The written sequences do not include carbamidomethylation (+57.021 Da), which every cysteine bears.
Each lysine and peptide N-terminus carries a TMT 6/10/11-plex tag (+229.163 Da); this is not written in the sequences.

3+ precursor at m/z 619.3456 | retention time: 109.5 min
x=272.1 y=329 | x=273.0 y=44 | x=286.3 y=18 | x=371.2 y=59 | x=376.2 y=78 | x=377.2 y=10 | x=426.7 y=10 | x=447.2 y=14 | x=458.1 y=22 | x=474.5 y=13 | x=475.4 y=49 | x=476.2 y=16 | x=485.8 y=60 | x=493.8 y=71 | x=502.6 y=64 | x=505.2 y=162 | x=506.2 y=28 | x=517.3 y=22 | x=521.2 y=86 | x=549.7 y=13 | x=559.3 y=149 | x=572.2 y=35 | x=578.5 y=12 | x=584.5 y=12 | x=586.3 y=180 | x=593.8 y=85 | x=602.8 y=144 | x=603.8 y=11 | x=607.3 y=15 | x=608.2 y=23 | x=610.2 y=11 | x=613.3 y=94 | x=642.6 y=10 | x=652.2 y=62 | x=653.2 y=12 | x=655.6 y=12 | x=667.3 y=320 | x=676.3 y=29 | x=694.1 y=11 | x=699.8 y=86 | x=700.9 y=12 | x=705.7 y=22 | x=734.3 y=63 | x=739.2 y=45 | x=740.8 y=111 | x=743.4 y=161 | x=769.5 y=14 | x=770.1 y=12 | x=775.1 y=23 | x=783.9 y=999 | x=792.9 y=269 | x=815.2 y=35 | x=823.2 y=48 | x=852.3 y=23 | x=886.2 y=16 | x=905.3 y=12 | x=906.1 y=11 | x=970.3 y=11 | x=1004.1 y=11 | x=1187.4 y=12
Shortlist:
  SDLQMTVLSFEK [0.90]
Calculated mass: 1855.0167 Da | Protein: Ubiquitin-like modifier-activating enzyme 6 (Uba6, Q8C7R4) | Position in protein: 840-851
Peaks accounted for: y_1 +K = 376.2; y_2 +E = 505.2; y_3 +F = 652.2; y_4 +S = 739.2; y_5 +L = 852.3; b_7²⁺ = 502.6; b_8²⁺ +L = 559.3; b_9²⁺ +S = 602.8; b_10²⁺ +F = 676.3; b_11²⁺ +E = 740.8; b_7-H2O²⁺ = 493.8; b_9-H2O²⁺ = 593.8; b_10-H2O²⁺ = 667.3; a_3 = 517.3; parent-H2O³⁺ = 613.3; y_1 M+1 = 377.2; y_2 M+1 = 506.2; y_3 M+1 = 653.2

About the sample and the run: The sample under study is from Mus musculus. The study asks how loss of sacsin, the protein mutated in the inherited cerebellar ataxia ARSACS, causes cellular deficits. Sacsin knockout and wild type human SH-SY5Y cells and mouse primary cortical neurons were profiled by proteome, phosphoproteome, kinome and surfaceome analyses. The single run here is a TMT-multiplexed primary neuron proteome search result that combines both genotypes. The proteins had been digested by trypsin. Dissociation method: CID. The fragment scans are low resolution (about ±0.5 m/z).